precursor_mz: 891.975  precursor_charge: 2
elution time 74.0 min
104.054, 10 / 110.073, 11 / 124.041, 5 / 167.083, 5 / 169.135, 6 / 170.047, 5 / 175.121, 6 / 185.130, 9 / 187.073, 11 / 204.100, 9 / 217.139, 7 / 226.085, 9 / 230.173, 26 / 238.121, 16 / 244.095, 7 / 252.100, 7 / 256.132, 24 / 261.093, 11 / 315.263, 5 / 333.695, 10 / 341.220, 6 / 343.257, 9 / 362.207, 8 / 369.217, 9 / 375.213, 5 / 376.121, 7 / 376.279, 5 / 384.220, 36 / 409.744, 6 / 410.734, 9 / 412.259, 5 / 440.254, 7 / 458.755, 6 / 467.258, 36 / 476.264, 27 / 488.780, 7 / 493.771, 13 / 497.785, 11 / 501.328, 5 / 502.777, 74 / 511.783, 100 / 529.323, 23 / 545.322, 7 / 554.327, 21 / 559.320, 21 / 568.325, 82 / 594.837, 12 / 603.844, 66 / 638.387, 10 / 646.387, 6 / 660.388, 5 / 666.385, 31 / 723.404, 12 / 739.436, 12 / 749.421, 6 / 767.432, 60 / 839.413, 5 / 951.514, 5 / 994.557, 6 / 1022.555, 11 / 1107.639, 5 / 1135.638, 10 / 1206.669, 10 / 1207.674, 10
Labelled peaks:
- 104.054: imm. M
- 110.073: imm. H
- 185.130: int(AL)
- 187.073: y2-NH3
- 204.100: y2
- 226.085: int(EN-H2O)
- 230.173: cleaved tag
- 238.121: int(PSA-H2O)
- 244.095: int(EN)
- 256.132: int(PSA)
- 261.093: int(ME)
- 315.263: a1
- 343.257: b1
- 369.217: int(PSAL)
- 440.254: int(PSALA)
- 467.258: b7-H2O++
- 476.264: b7++
- 501.328: a3
- 502.777: b8-H2O++
- 511.783: b8++
- 529.323: b3
- 559.320: b9-H2O++
- 568.325: b9++
- 594.837: b10-H2O++
- 603.844: b10++
- 638.387: a4
- 660.388: b11++
- 666.385: b4
- 739.436: a5
- 749.421: b5-H2O
- 767.432: b5
- 951.514: b7
- 994.557: a8
- 1022.555: b8
- 1135.638: b9
- 1206.669: b10
- 1207.674: b10 13C
Sequences that fit:
  [TMT6plex]-IGEHTPSALAIMENA, 0.99
Mods: a TMT 6/10/11-plex tag on the N-terminus
Elemental formula: C74[13C]4H128N19[15N]O25S
Calculated mass: 1781.9185 Da
Neutral mass: 1781.935 Da
Peptide ends: one end was not made by the enzyme

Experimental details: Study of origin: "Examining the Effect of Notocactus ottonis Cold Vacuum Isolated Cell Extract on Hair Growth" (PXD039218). Proteins were proteolysed with trypsin. Fragment spectra were generated by HCD and measured on Q Exactive.